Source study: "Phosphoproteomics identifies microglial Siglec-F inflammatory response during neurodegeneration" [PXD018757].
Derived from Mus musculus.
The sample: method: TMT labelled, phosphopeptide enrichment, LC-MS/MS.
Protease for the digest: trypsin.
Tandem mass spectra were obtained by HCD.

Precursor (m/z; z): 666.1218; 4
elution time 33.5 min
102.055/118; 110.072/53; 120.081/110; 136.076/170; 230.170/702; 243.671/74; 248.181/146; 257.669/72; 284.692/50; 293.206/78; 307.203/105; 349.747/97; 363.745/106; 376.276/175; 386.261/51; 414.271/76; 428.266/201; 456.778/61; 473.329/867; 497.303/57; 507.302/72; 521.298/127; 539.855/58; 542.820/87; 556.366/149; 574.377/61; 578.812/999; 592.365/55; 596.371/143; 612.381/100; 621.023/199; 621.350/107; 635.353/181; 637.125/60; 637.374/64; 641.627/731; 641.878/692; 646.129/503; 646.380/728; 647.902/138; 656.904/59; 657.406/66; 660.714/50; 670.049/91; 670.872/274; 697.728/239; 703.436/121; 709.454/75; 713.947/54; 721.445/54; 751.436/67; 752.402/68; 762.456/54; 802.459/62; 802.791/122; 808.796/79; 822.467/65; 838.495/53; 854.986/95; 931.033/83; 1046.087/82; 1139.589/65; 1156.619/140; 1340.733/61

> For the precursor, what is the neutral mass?
2660.458 Da, where the mass equals 4 times (m/z − 1.00728).

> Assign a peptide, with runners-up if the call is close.
1. [TMT6plex]-RQVLEGEDIAYK[TMT6plex]FT[Phospho]PK[TMT6plex] (99%)

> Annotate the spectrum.
102.055 imm(E), 120.081 imm(F), 136.076 imm(Y), 230.170 intact tag, 257.669 b2^2, 307.203 b3^2, 363.745 b4^2, 376.276 y1, 428.266 b5^2, 456.778 b6^2, 473.329 y2, 497.303 b2-NH3, 521.298 b7^2, 556.366 y3-H3PO4, 578.812 b8^2, 592.365 internal-AYK[TMT6plex], 596.371 b3-NH3, 612.381 y6-H3PO4^2, 621.023 b12^3, 635.353 b9^2, 641.627 precursor-H3PO4^4, 641.878 precursor-H3PO4^4 iso1, 647.902 y7-H3PO4^2, 670.049 b13^3, 670.872 b10^2, 703.436 y4-H3PO4, 709.454 b4-NH3, 752.402 b11^2, 838.495 b5-NH3, 854.986 y11-H3PO4^2, 931.033 b12^2, 1046.087 b14-H3PO4^2, 1139.589 b8-NH3, 1156.619 b8, 1340.733 b10

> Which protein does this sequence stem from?
Lamin-B2 (Lmnb2, P21619), residues 481 to 496.

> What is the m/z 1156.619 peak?
That's b8 at m/z 1156.619, in other words the first 8 residues (RQVLEGED), charge 1+.

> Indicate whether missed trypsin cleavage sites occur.
Number missed: 2, directly after R1 and K12.